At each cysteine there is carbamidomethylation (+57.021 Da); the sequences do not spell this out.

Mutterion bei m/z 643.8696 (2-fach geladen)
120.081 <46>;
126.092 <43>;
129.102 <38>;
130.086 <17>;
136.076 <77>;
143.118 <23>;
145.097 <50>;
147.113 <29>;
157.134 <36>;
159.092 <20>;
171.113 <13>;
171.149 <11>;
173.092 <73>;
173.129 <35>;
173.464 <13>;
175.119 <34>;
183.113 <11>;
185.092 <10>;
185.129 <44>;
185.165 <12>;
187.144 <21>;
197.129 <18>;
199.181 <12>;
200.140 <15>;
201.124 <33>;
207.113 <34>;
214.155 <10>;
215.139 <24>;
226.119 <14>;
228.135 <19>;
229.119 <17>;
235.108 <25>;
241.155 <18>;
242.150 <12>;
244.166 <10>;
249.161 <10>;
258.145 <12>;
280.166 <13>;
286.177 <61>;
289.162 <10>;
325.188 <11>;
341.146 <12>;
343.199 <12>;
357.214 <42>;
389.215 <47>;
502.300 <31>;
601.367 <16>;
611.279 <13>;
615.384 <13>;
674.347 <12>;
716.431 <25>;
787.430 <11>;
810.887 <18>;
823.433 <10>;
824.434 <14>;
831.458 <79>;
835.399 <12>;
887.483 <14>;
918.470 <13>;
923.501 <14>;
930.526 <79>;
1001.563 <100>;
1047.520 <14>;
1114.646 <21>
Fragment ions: 147.113 = y1 +K, 389.215 = y3 +NQ, 502.300 = y4 +L, 615.384 = y5 +I, 716.431 = y6 +T, 831.458 = y7 +D, 930.526 = y8 +V, 1001.563 = y9 +A, 1114.646 = y10 +I, 173.092 = b2 +TA, 286.177 = b3 +I, 357.214 = b4 +A, 129.102 = y1-H2O, 130.086 = y1-NH3, 258.145 = y2-NH3, 145.097 = a2, 143.118 = AV-CO internal, 157.134 = AI-CO internal, 171.113 = AV internal, 185.129 = AI internal, 187.144 = TI-CO internal, 197.129 = TI-H2O internal, 200.140 = LN-CO internal, 215.139 = TI internal, 228.135 = LN internal
Candidate: TAIAVDTILNQK
Confidence: confident, 99%
Other contenders: nothing close
Formula: C56H99N15O19; Theoretical neutral mass: 1285.7242 Da; Bonds covered: 9 of 11; Neutral mass: 1285.725 Da

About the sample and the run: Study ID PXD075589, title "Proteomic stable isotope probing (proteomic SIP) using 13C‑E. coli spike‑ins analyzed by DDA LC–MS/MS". Benchmarking of proteomic stable isotope probing: peptides from E. coli grown with defined 13C enrichment (2%, 5%, 50%) were spiked into mouse fecal microbiome peptides at 10:1 or 100:1 ratios, in triplicate. The aim was to assess detection and atom% quantification of labeled peptides in a complex community background. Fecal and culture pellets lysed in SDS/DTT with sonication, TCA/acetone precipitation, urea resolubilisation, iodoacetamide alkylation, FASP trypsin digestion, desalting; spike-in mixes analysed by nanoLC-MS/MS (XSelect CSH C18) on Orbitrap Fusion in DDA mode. Sample details: organism: mouse gut microbiome with Escherichia coli spike-in; material: feces peptides spiked with E. coli peptides; treatment: 13C-labeled E. coli peptide spike-in; dose: 2 atom% 13C. For digestion, trypsin was used. Spectra were recorded on Orbitrap Fusion using HCD fragmentation.